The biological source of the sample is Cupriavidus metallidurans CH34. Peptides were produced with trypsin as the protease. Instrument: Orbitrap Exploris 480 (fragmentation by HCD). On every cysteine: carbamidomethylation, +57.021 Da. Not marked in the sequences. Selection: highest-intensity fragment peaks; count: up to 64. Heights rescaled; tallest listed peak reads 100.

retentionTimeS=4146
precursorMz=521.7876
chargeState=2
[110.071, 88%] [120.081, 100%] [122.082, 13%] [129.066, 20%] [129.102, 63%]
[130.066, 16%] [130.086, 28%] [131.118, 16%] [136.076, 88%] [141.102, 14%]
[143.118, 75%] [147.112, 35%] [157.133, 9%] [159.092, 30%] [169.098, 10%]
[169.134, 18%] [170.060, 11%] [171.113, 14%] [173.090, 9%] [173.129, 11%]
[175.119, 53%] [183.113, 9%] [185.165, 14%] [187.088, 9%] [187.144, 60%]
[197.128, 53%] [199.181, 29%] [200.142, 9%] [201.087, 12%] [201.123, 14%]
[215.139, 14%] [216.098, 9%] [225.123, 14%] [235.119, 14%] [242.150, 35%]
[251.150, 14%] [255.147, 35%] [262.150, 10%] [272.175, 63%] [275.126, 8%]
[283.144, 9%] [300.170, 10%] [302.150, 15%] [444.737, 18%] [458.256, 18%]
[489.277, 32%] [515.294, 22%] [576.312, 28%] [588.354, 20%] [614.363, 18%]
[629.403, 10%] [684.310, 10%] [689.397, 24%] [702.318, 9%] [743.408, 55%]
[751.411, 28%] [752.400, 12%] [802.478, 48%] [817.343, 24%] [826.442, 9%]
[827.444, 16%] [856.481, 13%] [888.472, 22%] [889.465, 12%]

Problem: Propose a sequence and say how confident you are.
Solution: WIEVGVSPR
Estimated confidence: 0.99

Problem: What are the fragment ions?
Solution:
159.092 → W immonium
175.119 → y1
255.147 → y2-NH3
272.175 → y2
300.170 → b2
515.294 → y5
614.363 → y6
743.408 → y7
856.481 → y8